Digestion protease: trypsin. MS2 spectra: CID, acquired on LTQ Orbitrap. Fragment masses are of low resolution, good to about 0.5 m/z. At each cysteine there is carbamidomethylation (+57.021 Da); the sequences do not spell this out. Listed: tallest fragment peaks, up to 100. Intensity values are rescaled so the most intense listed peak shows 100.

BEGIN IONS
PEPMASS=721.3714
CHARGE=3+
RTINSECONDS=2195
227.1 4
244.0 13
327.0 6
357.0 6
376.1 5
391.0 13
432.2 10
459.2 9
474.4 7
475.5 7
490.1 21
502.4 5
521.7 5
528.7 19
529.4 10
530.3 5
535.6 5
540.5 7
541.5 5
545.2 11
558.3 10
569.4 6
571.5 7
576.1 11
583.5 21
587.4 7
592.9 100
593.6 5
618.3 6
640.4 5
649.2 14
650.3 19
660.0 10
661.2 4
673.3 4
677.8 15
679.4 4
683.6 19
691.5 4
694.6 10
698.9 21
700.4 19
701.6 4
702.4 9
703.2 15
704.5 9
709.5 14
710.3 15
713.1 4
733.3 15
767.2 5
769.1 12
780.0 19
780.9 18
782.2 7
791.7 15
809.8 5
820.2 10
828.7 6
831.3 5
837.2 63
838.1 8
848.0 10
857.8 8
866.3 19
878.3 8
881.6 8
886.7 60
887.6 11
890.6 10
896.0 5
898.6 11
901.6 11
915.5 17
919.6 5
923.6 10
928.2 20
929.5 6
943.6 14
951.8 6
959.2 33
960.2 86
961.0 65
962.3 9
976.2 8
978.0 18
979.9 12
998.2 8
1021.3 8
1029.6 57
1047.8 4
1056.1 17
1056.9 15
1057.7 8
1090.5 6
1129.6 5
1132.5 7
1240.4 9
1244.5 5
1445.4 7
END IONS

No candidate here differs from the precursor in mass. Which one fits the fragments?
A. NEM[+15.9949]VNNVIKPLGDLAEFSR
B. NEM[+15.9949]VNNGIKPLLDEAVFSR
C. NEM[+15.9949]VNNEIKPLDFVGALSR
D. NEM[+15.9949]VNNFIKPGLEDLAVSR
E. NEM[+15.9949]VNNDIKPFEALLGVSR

Choose D, NEM[+15.9949]VNNFIKPGLEDLAVSR.

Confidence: 0.99
Annotation: 244.0 is b2 or y2-H2O; 391.0 is b3; 432.2 is y4; 490.1 is b4; 528.7 is y10++; 545.2 is y5 or b9-NH3++; 558.3 is y15+++; 592.9 is y11++; 649.2 is y12++; 660.0 is y6; 780.0 is y14++; 837.2 is y15++; 848.0 is b7-NH3; 886.7 is y16++; 901.6 is b16++; 959.2 is y9; 960.2 is y17++ or b8-H2O; 978.0 is b8; 1056.1 is y10